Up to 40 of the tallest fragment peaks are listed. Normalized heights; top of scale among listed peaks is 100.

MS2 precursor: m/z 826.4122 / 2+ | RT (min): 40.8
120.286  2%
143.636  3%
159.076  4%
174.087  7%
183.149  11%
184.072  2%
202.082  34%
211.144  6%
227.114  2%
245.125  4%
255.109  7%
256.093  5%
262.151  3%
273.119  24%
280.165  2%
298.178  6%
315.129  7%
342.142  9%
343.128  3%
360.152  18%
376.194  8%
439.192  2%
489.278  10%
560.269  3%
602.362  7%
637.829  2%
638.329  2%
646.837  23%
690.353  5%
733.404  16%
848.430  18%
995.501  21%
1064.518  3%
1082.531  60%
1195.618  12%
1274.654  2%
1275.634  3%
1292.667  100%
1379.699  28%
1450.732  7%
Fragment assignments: 262.151 = y2 +SR; 376.194 = y3 +N; 489.278 = y4 +L; 602.362 = y5 +L; 733.404 = y6 +M; 848.430 = y7 +D; 995.501 = y8 +F; 1082.531 = y9 +S; 1195.618 = y10 +I; 1292.667 = y11 +P; 646.837 = y11^2+; 1379.699 = y12 +S; 690.353 = y12^2+; 1450.732 = y13 +A; 202.082 = b2 +NS; 273.119 = b3 +A; 360.152 = b4 +S; 1064.518 = y9-H2O; 1274.654 = y11-H2O; 1275.634 = y11-NH3; 637.829 = y11-H2O^2+; 638.329 = y11-NH3^2+; 184.072 = b2-H2O; 255.109 = b3-H2O; 256.093 = b3-NH3; 342.142 = b4-H2O; 343.128 = b4-NH3; 439.192 = b5-H2O; 174.087 = a2; 245.125 = a3; 159.076 = int. SA; 183.149 = int. PI-CO; 211.144 = int. PI; 280.165 = int. SPI-H2O; 298.178 = int. SPI; 560.269 = int. PISFD
Peptide candidates:
- NSASPISFDMLLNSR (confidence 99%)
PTMs: none | Calculated monoisotopic mass: 1650.8036 Da | Error: +3.8 ppm | Cleavages seen: 12 of 14 | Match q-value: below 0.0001 | Species: Cellulophaga lytica | Measured neutral mass: 1650.810 Da | Order not shown by the fragments: N1-S2, S14-R15

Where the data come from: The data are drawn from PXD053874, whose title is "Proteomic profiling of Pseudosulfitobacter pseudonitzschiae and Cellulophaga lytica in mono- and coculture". The study covers Cellulophaga lytica and Pseudosulfitobacter pseudonitzschiae. Recorded for this sample: material: cells from agar colonies; medium: RMAR agar (1.2% agar). Protease: trypsin. Run on Orbitrap Exploris 480, fragmented with HCD.